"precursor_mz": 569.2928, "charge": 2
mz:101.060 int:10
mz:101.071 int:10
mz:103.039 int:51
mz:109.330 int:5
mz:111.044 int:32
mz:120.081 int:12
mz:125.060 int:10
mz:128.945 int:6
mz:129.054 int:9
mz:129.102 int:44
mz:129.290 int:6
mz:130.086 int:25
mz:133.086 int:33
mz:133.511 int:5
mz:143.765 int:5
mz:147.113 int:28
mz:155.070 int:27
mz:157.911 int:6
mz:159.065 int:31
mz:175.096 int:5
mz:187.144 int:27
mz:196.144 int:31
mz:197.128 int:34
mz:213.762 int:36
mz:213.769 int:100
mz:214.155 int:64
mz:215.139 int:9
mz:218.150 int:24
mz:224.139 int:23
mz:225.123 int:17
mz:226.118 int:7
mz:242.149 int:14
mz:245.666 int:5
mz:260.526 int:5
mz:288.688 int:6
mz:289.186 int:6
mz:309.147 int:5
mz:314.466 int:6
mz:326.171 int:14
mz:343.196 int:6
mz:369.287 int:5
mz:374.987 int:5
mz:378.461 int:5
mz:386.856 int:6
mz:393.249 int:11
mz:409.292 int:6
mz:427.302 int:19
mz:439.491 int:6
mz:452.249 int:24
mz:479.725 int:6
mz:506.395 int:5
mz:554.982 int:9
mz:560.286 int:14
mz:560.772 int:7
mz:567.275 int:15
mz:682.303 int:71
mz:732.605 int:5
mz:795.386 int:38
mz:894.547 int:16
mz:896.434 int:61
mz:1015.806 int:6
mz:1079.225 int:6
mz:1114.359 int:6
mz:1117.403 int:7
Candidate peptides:
1. QLTLDDYAAK - 99%
PTMs: none
Formula: C50H80N12O18
Calculated monoisotopic mass: 1136.5714 Da
Share of listed intensity explained: 43%
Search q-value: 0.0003
Order not shown by the fragments: Q1-L2
Labelled peaks: y6 at 682.303, a2 at 214.155, y8 at 896.434, y1-H2O at 129.102, y7 at 795.386, y1 at 147.113, y1-NH3 at 130.086, y4 at 452.249, y2 at 218.150, b2-H2O at 224.139, b2-NH3 at 225.123, y5 at 567.275, b3-NH3 at 326.171, precursor-H2O++ at 560.286, b2 at 242.149, a1 at 101.071, y3 at 289.186, b3 at 343.196

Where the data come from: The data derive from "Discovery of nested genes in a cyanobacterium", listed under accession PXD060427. The sample was taken from Synechocystis sp. PCC 6803. The study combined ribosome profiling and deep proteomics to identify nested genes in the cyanobacterium Synechocystis sp. PCC 6803. FLAG-tagged proteins, including nested-gene products and their host-gene products, with sfGFP-FLAG as control, were expressed from a rhamnose-inducible plasmid and subjected to anti-FLAG co-immunoprecipitation in triplicate. Conditions of this sample: strain: PCC 6803 wild type; material: cells; genotype: wild type carrying rhamnose-inducible FLAG-tagged protein plasmid; medium: CD medium, high-density cultivation; time: 24 h after rhamnose induction; extract: anti-FLAG co-immunoprecipitation eluate. The proteins had been digested by trypsin. Data acquired on Q Exactive HF. Where isotope peaks gave a fragment's charge, it was converted to its singly charged m/z.